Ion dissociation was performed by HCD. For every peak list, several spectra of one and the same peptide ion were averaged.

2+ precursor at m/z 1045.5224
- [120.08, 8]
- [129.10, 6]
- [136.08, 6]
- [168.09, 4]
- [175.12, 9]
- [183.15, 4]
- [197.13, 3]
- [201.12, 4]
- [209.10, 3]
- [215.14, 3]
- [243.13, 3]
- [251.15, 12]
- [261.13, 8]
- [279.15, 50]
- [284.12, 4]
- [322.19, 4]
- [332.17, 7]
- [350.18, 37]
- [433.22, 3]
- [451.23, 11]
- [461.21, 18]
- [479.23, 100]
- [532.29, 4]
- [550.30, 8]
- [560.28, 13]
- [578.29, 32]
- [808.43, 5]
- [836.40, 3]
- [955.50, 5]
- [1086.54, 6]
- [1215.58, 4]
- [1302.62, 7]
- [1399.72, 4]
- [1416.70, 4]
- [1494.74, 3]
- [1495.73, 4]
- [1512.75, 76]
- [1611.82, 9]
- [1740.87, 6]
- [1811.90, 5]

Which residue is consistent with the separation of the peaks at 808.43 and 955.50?
The residue mass of phenylalanine (F) is 147.07, which matches the gap of 147.07.

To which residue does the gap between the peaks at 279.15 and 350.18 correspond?
For a gap of 71.03, the match is alanine (A), with residue mass 71.04.

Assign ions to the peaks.
175.12 (y1 +R), 808.43 (y7), 955.50 (y8 +F), 1086.54 (y9 +M), 1215.58 (y10 +E), 1302.62 (y11 +S), 1512.75 (y13 +PL), 1611.82 (y14 +V), 1740.87 (y15 +E), 1811.90 (y16 +A), 279.15 (b2 +(+27.99)-IH), 350.18 (b3 +A), 479.23 (b4 +E), 578.29 (b5 +V), 1494.74 (y13-H2O), 1495.73 (y13-NH3), 261.13 (b2-H2O), 332.17 (b3-H2O), 461.21 (b4-H2O), 560.28 (b5-H2O), 251.15 (a2), 322.19 (a3), 451.23 (a4), 550.30 (a5), 197.13 (int(VP)), 201.12 (int(LS)), 209.10 (int(HA)), 120.08 (imm F), 136.08 (imm Y)

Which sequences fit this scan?
(+27.99)-IHAEVPLSEMFGYATQLR
Chance of being right: 99%